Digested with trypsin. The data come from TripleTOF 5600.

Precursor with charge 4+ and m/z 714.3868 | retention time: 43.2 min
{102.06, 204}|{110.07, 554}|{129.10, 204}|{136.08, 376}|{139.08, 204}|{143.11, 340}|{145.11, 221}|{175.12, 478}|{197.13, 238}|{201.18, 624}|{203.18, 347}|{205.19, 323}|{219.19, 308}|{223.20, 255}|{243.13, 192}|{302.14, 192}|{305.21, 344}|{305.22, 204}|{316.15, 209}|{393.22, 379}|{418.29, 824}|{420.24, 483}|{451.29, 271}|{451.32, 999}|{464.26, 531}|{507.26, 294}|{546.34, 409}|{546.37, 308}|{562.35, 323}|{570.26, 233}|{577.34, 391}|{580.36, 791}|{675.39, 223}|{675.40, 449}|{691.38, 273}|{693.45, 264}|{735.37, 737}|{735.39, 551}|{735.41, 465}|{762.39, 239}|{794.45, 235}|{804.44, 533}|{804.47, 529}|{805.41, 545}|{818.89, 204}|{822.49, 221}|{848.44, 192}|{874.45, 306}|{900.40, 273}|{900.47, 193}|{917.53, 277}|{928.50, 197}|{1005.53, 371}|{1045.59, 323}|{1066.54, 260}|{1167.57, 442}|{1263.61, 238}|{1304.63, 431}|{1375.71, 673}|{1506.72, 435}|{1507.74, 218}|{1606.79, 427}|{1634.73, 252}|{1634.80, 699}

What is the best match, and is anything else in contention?
[iTRAQ8plex]-DSLDPSFTHAMQLLTAEIEK[iTRAQ8plex] (0.99)

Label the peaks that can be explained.
102.06 is E immonium | 110.07 is H immonium | 302.14 is internal-TAE | 316.15 is internal-SLD | 420.24 is b1+ | 451.32 is y1+ | 562.35 is y2-H2O+ | 580.36 is y2+ | 693.45 is y3+ | 735.39 is b4+ | 804.47 is y4-H2O+ | 822.49 is y4+ | 1066.54 is b7+ | 1167.57 is b8+ | 1304.63 is b9+ | 1506.72 is b11+ | 1606.79 is a12+ | 1634.80 is b12+

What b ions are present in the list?
b1, b4, b7, b8, b9, b11 and b12.